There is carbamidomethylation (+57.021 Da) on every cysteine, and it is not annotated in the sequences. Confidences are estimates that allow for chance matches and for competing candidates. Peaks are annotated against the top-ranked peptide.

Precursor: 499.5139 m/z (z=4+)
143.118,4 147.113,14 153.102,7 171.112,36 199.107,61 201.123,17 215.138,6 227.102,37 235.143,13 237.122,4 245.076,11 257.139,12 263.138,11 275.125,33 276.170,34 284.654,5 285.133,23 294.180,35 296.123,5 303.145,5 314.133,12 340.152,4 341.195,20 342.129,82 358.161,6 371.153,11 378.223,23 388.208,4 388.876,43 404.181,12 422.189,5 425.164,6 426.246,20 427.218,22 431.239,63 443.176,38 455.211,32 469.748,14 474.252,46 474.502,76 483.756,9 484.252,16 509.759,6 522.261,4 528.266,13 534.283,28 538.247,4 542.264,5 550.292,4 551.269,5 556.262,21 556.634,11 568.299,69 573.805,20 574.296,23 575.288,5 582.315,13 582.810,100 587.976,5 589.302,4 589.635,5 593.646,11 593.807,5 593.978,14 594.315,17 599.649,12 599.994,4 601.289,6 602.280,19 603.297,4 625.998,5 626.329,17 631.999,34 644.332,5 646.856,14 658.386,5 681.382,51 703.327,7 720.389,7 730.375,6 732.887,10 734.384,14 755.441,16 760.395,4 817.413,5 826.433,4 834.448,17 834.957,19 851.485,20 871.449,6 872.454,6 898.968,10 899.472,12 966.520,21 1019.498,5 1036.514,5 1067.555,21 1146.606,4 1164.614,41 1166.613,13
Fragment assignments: 147.113 is y1+ | 294.180 is y2+ | 431.239 is y3+ | 568.299 is y4+ | 284.654 is y4++ | 681.382 is y5+ | 341.195 is y5++ | 851.485 is y7+ | 426.246 is y7++ | 966.520 is y8+ | 483.756 is y8++ | 1067.555 is y9+ | 534.283 is y9++ | 1164.614 is y10+ | 582.810 is y10++ | 388.876 is y10+++ | 646.856 is y11++ | 720.389 is y12++ | 834.448 is y14++ | 556.634 is y14+++ | 898.968 is y15++ | 599.649 is y15+++ | 631.999 is y16+++ | 474.252 is y16++++ | 199.107 is b2+ | 443.176 is b4+ | 556.262 is b5+ | 703.327 is b6+ | 601.289 is b11++ | 276.170 is y2-H2O+ | 551.269 is y4-NH3+ | 1146.606 is y10-H2O+ | 573.805 is y10-H2O++ | 574.296 is y10-NH3++ | 425.164 is b4-H2O+ | 538.247 is b5-H2O+ | 171.112 is a2+ | 528.266 is a5+ | 227.102 is internal PE | 245.076 is internal ED | 257.139 is internal HF-CO | 275.125 is internal HH | 285.133 is internal HF | 296.123 is internal PTN[+0.9840]-H2O | 314.133 is internal PTN[+0.9840] | 340.152 is internal EDI-H2O | 342.129 is internal PED | 358.161 is internal EDI | 371.153 is internal PTN[+0.9840]G | 388.208 is internal IHH | 455.211 is internal PEDI | 602.280 is internal PEDIF | 730.375 is internal PEDIFK | 474.502 is y16++++ M+1 | 834.957 is y14++ M+1 | 899.472 is y15++ M+1
Proposed peptide: TPEDIFKPTN[+0.9840]GIIHHFK
ID confidence: very high, 99%
Other candidates: none close
PTMs: deamidation on N10 | Chemical formula: C93H139N23O26 | Theoretical neutral mass: 1994.0262 Da | Explained intensity: 78% | Bonds covered: 16 of 16 | Taxon: Homo sapiens | Stretches of unproven order: none

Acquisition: The biological source of the sample is Homo sapiens. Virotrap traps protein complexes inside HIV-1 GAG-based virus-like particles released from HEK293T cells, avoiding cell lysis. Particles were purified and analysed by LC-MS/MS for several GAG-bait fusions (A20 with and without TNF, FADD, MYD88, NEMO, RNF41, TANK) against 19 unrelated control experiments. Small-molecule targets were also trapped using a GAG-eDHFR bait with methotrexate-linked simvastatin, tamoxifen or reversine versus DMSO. The sample: strain: HEK293T; material: virus-like particles; genotype: GAG-A20 (TNFAIP3) bait; treatment: TNF stimulation. The protein sample was treated with trypsin for digestion. Fragmentation type: HCD.